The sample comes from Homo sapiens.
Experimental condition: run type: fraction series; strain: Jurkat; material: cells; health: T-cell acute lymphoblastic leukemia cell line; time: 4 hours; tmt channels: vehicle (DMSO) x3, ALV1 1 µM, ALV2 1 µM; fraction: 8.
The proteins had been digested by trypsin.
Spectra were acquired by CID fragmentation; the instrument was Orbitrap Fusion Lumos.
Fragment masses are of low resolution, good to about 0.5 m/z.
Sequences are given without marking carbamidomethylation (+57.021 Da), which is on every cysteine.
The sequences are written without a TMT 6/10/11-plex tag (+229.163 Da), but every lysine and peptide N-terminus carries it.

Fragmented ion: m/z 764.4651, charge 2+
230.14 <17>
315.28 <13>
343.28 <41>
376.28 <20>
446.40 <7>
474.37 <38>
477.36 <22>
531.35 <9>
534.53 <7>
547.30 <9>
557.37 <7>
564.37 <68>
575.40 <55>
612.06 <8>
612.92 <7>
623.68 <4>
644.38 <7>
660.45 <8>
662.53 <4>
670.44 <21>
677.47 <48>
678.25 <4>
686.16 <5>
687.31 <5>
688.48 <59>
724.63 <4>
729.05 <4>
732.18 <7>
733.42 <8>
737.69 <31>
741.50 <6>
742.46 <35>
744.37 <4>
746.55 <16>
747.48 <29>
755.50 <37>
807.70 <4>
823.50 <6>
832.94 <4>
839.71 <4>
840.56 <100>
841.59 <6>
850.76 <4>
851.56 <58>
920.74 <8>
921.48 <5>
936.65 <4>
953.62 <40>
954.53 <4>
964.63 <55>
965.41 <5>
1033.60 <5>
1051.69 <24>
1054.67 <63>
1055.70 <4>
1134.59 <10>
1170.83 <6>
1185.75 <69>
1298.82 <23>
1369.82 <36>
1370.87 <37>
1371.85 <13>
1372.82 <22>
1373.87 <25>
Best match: LMTIYLSTK - 0.99
PTMs: only the fixed ones; Theoretical neutral mass: 1526.9148 Da; Error: +0.6 ppm; Matched intensity: 68%; Cleavages seen: 8 of 8; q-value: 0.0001; Source protein: Ubiquitin conjugation factor E4 A (UBE4A, Q14139); Location: 564-572; Organism: Homo sapiens
Matched peaks: 376.28 -> y1+ +K; 477.36 -> y2+ +T; 564.37 -> y3+ +S; 677.47 -> y4+ +L; 840.56 -> y5+ +Y; 953.62 -> y6+ +I; 1054.67 -> y7+ +T; 1185.75 -> y8+ +M; 343.28 -> b1+ +L; 474.37 -> b2+ +M; 575.40 -> b3+ +T; 688.48 -> b4+ +I; 851.56 -> b5+ +Y; 964.63 -> b6+ +L; 1051.69 -> b7+ +S; 557.37 -> b3-H2O+; 670.44 -> b4-H2O+; 1033.60 -> b7-H2O+; 1134.59 -> b8-H2O+; 315.28 -> a1+; 446.40 -> a2+; 547.30 -> a3+ or y3-NH3+; 660.45 -> y4-NH3+ or a4+; 755.50 -> p-H2O++; 841.59 -> y5+ 13C; 954.53 -> y6+ 13C; 1055.70 -> y7+ 13C